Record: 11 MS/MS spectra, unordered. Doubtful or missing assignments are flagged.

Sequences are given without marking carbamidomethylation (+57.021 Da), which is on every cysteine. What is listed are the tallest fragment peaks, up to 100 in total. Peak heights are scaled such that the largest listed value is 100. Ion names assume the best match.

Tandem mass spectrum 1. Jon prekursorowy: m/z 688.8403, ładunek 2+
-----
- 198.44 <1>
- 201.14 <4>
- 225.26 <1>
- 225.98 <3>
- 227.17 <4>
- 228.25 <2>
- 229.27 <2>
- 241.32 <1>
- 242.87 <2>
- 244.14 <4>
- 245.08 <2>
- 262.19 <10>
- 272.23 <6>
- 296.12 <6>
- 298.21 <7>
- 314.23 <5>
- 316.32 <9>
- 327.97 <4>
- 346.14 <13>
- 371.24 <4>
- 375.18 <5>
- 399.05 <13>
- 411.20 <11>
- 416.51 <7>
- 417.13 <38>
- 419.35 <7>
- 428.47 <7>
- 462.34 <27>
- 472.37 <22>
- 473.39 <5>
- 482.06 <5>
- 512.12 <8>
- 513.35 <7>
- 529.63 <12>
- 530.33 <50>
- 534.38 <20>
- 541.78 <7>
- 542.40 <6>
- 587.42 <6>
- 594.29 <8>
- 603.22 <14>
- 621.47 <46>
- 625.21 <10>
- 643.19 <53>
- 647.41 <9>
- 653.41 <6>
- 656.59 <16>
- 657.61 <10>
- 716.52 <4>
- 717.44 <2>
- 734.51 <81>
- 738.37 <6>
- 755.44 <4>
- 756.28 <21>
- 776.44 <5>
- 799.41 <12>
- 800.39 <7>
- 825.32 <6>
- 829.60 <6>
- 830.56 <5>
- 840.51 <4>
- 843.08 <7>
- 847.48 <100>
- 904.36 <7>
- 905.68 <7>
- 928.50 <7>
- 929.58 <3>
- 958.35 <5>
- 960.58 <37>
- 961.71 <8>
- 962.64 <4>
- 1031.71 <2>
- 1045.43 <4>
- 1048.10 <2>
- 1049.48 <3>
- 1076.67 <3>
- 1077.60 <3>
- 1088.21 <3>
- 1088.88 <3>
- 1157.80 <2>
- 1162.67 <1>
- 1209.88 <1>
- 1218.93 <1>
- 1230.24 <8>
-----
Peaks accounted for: y8 847.48; y7 734.51; b6 643.19; b5 530.33; y6 621.47; b4 417.13; y9 960.58; b7 756.28; y5 534.38; y6-H2O 603.22; b4-H2O 399.05; b3 346.14; b6-H2O 625.21; y9 isotope 961.71; b5-H2O 512.12; y4 419.35; y8-H2O 829.60; b8-H2O 825.32; b7-H2O 738.37; b9 958.35; y3-H2O 314.23; b10 1045.43; y7-H2O 716.52; y10 1031.71
Peptide: [Delta:H(2)C(2)]-M[Oxidation]DGAIILSDSGQK
Confidence: 0.85
Modified residues: an acetaldehyde adduct on the N-terminus and oxidation on M1 | From protein: DNA integrity scanning protein DisA (disA, P37573) | Protein's organism: Bacillus subtilis

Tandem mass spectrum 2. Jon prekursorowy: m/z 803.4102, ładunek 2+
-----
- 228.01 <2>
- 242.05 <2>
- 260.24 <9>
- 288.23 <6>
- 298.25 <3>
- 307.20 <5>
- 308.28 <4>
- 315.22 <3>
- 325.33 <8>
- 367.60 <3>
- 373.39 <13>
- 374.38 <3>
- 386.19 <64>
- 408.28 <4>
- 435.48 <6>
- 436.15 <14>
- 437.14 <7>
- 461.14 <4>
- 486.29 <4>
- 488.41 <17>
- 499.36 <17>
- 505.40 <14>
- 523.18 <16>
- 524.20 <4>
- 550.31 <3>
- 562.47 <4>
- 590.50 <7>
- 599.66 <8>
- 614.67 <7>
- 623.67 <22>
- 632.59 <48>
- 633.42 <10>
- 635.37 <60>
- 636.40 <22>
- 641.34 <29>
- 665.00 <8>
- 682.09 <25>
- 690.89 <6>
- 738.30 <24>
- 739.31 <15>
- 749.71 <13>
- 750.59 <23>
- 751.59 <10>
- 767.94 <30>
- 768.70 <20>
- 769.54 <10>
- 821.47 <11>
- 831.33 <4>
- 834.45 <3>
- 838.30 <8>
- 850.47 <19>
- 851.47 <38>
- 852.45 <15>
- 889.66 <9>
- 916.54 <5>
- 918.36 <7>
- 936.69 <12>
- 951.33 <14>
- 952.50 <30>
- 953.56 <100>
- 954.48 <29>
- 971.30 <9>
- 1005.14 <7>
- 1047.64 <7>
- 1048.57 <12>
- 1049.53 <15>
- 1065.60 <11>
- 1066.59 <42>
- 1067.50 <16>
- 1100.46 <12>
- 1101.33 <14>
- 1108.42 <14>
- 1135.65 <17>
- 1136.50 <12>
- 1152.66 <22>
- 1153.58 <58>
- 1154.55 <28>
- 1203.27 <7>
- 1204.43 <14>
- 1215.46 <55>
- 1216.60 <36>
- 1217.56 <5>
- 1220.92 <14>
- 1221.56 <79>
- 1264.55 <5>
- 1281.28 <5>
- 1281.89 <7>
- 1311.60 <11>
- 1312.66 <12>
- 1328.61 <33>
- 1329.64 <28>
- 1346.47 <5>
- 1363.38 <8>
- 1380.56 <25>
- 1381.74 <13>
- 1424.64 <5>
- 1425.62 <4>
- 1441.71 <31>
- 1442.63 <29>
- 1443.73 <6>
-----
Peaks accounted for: y5 635.37; y10 1153.58; b11-H2O 1215.46; y9 1066.59; y7 851.47; b11-H2O isotope 1216.60; b12-H2O 1328.61; b13-H2O 1441.71; y8 952.50; y11++ 641.34; b13-H2O isotope 1442.63; y10 isotope 1154.55; y12 1380.56; b7-NH3 738.30; y4 488.41; b5-NH3 523.18; y9 isotope 1067.50; y9-NH3 1049.53; y7 isotope 852.45; b4-NH3 436.15; y12 isotope 1381.74; y3 373.39; y9-H2O 1048.57; b10-H2O 1100.46; y2 260.24; b3 325.33; y12++ 690.89; y11-NH3 1264.55; b3-H2O 307.20; b5-NH3 isotope 524.20; y7-NH3 834.45; y3 isotope 374.38
Peptide: QPVQSNTTN[Deamidated]FDILK
Confidence: 0.98
Modified residues: deamidation on N9 | Elemental formula: C70H112N18O25 | From protein: Cell cycle protein GpsB (gpsB, P0CI74) | Protein's organism: Bacillus subtilis

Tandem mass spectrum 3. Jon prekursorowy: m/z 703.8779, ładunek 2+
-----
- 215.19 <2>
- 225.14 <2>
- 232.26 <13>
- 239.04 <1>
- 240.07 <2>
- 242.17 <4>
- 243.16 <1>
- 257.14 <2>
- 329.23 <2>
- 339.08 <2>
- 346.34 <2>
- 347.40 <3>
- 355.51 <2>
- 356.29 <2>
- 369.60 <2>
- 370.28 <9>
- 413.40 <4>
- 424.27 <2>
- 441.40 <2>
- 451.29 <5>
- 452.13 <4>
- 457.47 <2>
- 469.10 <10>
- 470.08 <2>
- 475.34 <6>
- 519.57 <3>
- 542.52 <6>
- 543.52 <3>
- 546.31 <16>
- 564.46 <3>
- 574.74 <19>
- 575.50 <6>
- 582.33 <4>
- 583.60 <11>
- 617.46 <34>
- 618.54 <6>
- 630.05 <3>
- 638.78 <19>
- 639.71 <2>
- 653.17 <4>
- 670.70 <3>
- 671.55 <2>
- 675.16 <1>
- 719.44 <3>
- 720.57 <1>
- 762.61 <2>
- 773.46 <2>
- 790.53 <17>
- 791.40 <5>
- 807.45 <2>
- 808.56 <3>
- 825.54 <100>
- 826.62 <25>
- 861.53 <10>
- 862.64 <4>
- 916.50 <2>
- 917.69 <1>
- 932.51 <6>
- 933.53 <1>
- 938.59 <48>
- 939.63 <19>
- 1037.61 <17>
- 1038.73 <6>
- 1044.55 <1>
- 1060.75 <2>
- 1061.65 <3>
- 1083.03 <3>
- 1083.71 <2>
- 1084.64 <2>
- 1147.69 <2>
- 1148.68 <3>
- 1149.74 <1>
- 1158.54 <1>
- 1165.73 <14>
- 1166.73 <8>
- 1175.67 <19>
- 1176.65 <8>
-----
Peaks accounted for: y8 825.54; y9 938.59; y6 617.46; y8 isotope 826.62; y9 isotope 939.63; b11 1175.67; y10 1037.61; b7 790.53; y5 546.31; y11 1165.73; y2 232.26; y11++ 583.60; b8 861.53; b3 370.28; b11 isotope 1176.65; y11 isotope 1166.73; b9 932.51; y10 isotope 1038.73; y4 475.34; y6 isotope 618.54; b4-H2O 451.29; b7 isotope 791.40; y8++ 413.40; b2 242.17; b5 582.33; b8 isotope 862.64; b5-H2O 564.46; b6 719.44; y11-NH3 1148.68; a7 762.61; y8-H2O 807.45; b2-NH3 225.14; b9 isotope 933.53; y11-NH3 isotope 1149.74; b6 isotope 720.57
Peptide: IQQVIHAAAQN[Deamidated]GR
Confidence: 0.95
Modified residues: deamidation on N11 | Elemental formula: C59H99N21O19 | From protein: Ribonuclease J2 (rnjB, O31760) | Protein's organism: Bacillus subtilis

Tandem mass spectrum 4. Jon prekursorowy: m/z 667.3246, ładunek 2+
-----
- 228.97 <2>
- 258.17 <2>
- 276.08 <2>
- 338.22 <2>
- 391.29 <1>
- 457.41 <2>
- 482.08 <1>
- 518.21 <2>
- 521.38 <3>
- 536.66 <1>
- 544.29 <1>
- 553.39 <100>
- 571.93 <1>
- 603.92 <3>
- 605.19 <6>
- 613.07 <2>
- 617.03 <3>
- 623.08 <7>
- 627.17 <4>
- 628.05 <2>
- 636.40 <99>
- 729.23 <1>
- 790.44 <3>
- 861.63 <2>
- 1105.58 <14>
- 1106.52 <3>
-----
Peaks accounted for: y10++ 553.39; y10 1105.58; y5 605.19; y11++ 603.92; y7 790.44; y10 isotope 1106.52
Peptide: [Delta:H(2)C(2)]-TTPM[Oxidation]ANASTIER
Confidence: 0.80

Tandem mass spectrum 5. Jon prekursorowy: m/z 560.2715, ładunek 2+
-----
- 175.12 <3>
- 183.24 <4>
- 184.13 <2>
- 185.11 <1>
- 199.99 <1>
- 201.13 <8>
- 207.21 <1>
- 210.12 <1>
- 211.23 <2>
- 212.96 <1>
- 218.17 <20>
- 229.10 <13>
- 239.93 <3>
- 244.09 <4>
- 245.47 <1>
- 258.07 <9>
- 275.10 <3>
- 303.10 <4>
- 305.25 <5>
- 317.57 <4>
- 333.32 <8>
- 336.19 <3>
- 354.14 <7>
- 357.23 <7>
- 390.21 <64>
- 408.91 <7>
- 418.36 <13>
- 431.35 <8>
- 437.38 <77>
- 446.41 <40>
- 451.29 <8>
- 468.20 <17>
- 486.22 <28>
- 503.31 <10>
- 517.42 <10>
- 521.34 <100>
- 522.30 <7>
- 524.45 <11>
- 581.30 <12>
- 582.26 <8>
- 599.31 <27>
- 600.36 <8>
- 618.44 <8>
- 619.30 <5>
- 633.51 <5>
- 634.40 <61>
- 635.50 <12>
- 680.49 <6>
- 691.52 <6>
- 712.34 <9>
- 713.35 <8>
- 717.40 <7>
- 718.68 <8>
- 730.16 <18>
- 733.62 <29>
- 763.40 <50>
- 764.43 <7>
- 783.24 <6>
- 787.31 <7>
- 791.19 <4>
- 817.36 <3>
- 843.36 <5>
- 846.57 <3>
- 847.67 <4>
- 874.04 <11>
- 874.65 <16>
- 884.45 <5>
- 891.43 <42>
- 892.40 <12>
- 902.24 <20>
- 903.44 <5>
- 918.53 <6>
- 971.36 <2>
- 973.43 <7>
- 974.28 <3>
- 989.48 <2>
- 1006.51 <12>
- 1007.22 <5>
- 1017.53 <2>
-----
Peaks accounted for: y5 521.34; y8-H2O++ 437.38; y4 390.21; y6 634.40; y7 763.40; y8 891.43; y8++ 446.41; b4 486.22; b5 599.31; y2 218.17; b4-H2O 468.20; b2 229.10; y9 1006.51; y8 isotope 892.40; y6 isotope 635.50; b5-H2O 581.30; b6-H2O 712.34; b5 isotope 600.36; y3 333.32; b9 973.43; b3 357.23; y5 isotope 522.30; y7 isotope 764.43; b7 787.31; b8-H2O 884.45; b9 isotope 974.28; y9-NH3 989.48
Peptide: LDQEIMGN[Deamidated]AK
Confidence: 0.99
Modified residues: deamidation on N8 | Elemental formula: C46H78N12O18S | From protein: Methyl-accepting chemotaxis protein McpB (mcpB, P39215) | Protein's organism: Bacillus subtilis

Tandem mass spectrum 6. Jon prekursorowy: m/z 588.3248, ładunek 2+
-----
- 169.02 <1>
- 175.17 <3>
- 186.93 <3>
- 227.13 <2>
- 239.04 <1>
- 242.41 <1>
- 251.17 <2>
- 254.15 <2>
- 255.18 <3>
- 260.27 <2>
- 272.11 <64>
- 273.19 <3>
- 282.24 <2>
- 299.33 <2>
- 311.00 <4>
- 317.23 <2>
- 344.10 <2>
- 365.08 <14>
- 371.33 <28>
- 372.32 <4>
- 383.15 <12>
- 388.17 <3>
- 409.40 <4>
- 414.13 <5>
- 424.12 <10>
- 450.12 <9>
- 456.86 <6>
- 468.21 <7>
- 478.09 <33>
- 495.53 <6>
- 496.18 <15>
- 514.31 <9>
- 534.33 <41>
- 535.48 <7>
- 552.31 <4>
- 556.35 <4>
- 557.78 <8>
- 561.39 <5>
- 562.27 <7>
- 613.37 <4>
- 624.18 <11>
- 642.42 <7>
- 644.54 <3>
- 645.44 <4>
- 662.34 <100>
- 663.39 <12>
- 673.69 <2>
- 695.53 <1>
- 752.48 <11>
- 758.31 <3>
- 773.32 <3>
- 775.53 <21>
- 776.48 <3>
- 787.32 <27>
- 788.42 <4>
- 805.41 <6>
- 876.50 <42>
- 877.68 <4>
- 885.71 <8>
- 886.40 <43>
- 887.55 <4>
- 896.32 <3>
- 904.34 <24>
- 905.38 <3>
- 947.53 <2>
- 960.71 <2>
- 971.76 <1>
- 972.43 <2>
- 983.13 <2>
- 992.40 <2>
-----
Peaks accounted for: y5 662.34; y2 or a3 272.11; b8-H2O 886.40; y7 876.50; y4 534.33; y3 371.33; b7-H2O 787.32; b8 904.34; y6 775.53; b5-H2O 496.18; b4-H2O 383.15; y5 isotope 663.39; b6-H2O 624.18; b5 514.31; y4 isotope 535.48; b6 642.42; b7 805.41; y5-NH3 645.44; y3 isotope 372.32; y7 isotope 877.68; b8 isotope 905.38; y1 175.17; y2-NH3 255.18; y6 isotope 776.48; b3-H2O 282.24; y2-H2O 254.15
Peptide: Q[Deamidated]GITIQYVPR
Confidence: 0.99
Modified residues: deamidation on Q1 | Elemental formula: C53H86N14O16 | From protein: Putative TrmH family tRNA/rRNA methyltransferase YacO (yacO, Q06753) | Protein's organism: Bacillus subtilis

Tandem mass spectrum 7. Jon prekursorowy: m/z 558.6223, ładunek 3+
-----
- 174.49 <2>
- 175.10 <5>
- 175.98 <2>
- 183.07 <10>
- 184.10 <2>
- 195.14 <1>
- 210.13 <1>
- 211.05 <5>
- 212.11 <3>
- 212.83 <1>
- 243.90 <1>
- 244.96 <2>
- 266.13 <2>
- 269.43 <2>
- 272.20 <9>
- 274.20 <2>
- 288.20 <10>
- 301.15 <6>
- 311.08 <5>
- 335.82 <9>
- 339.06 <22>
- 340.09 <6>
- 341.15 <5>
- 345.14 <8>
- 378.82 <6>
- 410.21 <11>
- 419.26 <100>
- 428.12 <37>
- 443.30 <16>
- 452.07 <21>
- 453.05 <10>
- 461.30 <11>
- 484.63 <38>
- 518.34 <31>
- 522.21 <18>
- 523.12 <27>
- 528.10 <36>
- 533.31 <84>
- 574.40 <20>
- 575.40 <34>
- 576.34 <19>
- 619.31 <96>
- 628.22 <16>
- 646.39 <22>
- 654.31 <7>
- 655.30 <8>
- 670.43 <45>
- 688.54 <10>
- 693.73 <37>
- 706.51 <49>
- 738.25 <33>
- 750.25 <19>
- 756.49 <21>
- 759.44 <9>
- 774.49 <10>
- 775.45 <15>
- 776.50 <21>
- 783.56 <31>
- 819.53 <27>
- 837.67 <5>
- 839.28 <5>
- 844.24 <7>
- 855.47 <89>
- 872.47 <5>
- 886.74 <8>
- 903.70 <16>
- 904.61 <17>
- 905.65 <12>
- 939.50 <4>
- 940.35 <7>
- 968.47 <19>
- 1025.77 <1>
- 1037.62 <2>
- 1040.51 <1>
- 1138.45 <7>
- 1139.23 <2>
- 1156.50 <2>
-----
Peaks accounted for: y3 419.26; y5 619.31; b7 855.47; y6 706.51; b8++ 484.63; b7++ 428.12; b12++ 693.73; b9++ 528.10; b6-H2O 738.25; y4 518.34; y7 819.53; b6 756.49; b8 968.47; b13++ 750.25; b11++ 628.22; y7++ 410.21; y2 288.20; a2 272.20; b5 655.30; b6++ 378.82; y1 175.10; b10 1156.50
Peptide: [Formyl]-DRPEETVISTVMLR
Confidence: 0.45

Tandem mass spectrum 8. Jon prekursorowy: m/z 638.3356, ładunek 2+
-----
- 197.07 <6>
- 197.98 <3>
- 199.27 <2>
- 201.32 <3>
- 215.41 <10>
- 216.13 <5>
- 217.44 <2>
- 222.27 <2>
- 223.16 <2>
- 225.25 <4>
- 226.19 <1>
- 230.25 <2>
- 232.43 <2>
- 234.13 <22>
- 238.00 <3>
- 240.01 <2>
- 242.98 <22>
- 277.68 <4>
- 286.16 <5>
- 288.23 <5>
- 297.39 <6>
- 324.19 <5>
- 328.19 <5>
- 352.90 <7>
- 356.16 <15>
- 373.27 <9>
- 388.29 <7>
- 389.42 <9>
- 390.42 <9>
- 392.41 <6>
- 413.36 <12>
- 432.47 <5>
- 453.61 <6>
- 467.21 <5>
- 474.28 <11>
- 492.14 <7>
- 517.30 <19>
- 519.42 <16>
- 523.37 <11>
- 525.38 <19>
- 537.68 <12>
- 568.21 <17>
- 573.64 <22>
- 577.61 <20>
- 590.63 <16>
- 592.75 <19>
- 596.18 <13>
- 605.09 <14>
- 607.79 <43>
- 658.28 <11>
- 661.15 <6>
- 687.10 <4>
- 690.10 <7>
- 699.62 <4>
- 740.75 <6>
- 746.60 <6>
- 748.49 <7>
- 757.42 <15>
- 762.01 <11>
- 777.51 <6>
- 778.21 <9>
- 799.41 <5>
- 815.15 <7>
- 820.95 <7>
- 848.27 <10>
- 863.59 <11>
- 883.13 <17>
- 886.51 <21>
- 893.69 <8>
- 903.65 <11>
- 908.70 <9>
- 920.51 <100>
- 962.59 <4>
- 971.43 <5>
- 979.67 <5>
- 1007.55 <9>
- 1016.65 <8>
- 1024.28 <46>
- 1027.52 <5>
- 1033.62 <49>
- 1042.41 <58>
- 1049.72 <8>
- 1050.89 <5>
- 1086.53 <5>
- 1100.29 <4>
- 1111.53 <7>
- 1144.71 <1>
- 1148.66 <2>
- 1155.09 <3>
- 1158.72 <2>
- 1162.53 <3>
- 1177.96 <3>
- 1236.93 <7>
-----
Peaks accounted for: y9 920.51; b10 1042.41; y10 1033.62; b2 242.98; y2 234.13; b8 886.51; y10++ 517.30; y5 519.42; b7 757.42; b3 356.16; b4 413.36; b6 658.28; y8 863.59; y4-NH3 373.27; y10-NH3 1016.65; b11-H2O 1111.53; a3 328.19; y2-H2O 216.13; b2-H2O 225.25
Peptide: [Acetyl]-SLLGNMVEGVSK
Confidence: 0.85
Modified residues: acetylation on the N-terminus | Elemental formula: C54H94N14O19S | From protein: Large ribosomal subunit protein uL6 (rplF, P46898) | Protein's organism: Bacillus subtilis

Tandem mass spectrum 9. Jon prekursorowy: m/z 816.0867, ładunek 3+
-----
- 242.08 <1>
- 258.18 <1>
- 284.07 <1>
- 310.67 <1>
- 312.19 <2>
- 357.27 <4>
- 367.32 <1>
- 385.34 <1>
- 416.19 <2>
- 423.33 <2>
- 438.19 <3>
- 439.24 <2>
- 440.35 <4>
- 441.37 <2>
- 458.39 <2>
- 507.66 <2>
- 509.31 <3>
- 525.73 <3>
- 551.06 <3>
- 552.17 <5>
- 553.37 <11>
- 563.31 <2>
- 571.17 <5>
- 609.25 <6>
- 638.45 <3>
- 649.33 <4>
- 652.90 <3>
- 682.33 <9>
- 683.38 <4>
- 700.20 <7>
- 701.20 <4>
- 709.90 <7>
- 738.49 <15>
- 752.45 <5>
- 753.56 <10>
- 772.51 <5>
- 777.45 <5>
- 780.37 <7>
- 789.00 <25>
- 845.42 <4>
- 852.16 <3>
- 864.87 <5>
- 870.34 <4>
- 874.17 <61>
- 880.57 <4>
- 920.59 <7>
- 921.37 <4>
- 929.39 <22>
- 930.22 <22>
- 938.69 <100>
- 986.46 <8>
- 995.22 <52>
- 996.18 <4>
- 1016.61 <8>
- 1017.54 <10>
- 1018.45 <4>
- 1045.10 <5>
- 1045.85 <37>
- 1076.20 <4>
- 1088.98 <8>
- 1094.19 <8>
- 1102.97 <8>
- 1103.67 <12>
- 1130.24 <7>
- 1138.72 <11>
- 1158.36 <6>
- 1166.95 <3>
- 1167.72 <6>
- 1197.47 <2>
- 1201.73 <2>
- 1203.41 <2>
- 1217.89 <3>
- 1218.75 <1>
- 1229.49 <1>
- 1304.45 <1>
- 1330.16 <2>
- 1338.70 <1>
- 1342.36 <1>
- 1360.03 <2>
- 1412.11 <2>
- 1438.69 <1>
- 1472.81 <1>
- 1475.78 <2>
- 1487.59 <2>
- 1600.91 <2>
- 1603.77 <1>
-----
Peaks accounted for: y17++ 938.69; y16++ 874.17; y18++ 995.22; y19++ 1045.85; y14++ 789.00; y17-H2O++ 929.39; y13++ 738.49; y21++ 1138.72; b6-H2O 553.37; y8 1017.54; y21-H2O+++ 753.56; b7-H2O 682.33; y20-H2O++ 1094.19; y20++ 1102.97; b7 700.20; y12++ 709.90; y10++ 609.25; b6 571.17; y4 552.17; y6 752.45; b7 isotope 701.20; b9 870.34; y8 isotope 1018.45; b7-H2O isotope 683.38; y22++ 1166.95; y8++ 509.31; y11++ 652.90; b13 1229.49
Peptide: LGADTIEIGTGNSSIHQLSLYQ[Deamidated]K
Confidence: 0.70
Lower-ranked matches: LGADTIEIGTGNSSIHQ[Deamidated]LSLYQK, probability 0.25
From protein: Uncharacterized N-acetyltransferase YvbK (yvbK, O32248) | Protein's organism: Bacillus subtilis

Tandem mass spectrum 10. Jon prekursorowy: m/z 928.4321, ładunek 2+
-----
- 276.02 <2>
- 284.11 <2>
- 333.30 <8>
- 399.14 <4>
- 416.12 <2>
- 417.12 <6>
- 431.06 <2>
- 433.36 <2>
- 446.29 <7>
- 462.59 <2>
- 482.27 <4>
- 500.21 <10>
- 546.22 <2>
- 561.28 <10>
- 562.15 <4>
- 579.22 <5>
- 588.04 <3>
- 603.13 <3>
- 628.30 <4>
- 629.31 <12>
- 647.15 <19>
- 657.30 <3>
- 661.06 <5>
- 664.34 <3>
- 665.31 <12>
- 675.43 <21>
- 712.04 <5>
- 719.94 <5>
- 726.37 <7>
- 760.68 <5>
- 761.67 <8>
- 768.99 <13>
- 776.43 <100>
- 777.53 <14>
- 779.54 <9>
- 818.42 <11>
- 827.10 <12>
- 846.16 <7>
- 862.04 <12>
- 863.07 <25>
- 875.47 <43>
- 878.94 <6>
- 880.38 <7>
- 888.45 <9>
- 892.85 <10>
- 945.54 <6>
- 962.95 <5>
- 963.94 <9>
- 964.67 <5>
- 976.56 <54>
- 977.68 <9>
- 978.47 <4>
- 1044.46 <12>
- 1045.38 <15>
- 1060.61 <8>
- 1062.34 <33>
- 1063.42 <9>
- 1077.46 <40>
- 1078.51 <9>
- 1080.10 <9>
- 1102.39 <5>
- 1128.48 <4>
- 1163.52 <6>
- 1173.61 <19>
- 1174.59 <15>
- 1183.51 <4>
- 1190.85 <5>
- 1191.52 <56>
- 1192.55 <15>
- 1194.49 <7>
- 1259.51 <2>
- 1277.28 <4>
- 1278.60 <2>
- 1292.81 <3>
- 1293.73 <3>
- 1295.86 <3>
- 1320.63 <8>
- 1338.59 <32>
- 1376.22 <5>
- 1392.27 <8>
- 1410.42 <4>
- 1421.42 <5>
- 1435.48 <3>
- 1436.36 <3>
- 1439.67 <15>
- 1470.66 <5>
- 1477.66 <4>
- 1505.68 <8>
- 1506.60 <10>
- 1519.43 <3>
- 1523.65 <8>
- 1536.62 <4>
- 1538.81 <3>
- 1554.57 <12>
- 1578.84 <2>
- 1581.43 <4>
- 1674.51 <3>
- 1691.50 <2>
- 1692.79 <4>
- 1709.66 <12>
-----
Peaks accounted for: y7 776.43; y11 1191.52; y9 976.56; y8 875.47; y10 1077.46; b10-H2O 1062.34; y12 1338.59; y6 675.43; y11-H2O 1173.61; b6-H2O 647.15; y11 isotope 1192.55; y11-H2O isotope 1174.59; y13 1439.67; y7 isotope 777.53; y14-H2O++ 768.99; y14 1554.57; b16 1709.66; b6 665.31; y15-H2O++ 818.42; b5-H2O 500.21; b14-NH3 1506.60; y5 561.28; b7 779.54; y9 isotope 977.68; y10 isotope 1078.51; y12-H2O 1320.63; b14-H2O 1505.68; y3 333.30; b14 1523.65; b8 880.38; y4 446.29; b11-H2O 1163.52; b4 417.12; b4-H2O 399.14; b16-NH3 1692.79; y14-H2O 1536.62; b13 1410.42; y5 isotope 562.15; y6-H2O 657.30; b3-H2O 284.11; y2 276.02; b12-NH3 1278.60
Peptide: N[Deamidated]SVDTFNTTVTNDLGEK
Confidence: 0.99
Modified residues: deamidation on N1 | Elemental formula: C77H122N20O33 | From protein: Methyl-accepting chemotaxis protein McpB (mcpB, P39215) | Protein's organism: Bacillus subtilis

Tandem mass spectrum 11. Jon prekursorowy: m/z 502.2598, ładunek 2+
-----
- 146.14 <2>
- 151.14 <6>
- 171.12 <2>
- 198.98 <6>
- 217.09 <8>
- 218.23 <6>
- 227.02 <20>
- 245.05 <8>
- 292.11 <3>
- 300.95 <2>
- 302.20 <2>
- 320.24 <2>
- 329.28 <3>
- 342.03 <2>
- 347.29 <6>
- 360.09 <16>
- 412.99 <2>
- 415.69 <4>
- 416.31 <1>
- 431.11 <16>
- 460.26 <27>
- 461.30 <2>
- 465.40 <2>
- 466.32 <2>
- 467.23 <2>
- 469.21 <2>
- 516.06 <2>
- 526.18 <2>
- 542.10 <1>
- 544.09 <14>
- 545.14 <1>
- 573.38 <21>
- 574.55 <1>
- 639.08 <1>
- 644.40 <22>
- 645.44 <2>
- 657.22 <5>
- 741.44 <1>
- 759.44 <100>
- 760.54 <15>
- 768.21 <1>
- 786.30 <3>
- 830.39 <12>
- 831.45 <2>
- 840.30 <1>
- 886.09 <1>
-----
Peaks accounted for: y7 759.44; y4 460.26; y6 644.40; y5 573.38; b2-H2O 227.02; b3 360.09; b4 431.11; y7 isotope 760.54; b5 544.09; y8 830.39; b2 245.05; a2 217.09; y3 347.29; b6 657.22; y8++ 415.69; b7 786.30; b3-H2O 342.03; y8 isotope 831.45; b5-H2O 526.18; b4-H2O 412.99; a1 146.14; y6 isotope 645.44; y4 isotope 461.30; b5 isotope 545.14; y5 isotope 574.55
Peptide: [Acetyl]-MADAILEAK
Confidence: 0.85
Modified residues: acetylation on the N-terminus | Elemental formula: C43H74N10O15S | From protein: Small ribosomal subunit protein uS2 (rpsB, P21464) | Protein's organism: Bacillus subtilis

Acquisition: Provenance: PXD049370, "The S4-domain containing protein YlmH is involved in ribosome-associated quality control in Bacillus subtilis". The sample comes from Bacillus subtilis subsp. subtilis str. 168. The digestion used trypsin. Analysis was carried out on Q Exactive Plus. Low-resolution MS/MS; allow 0.5 m/z on fragment masses.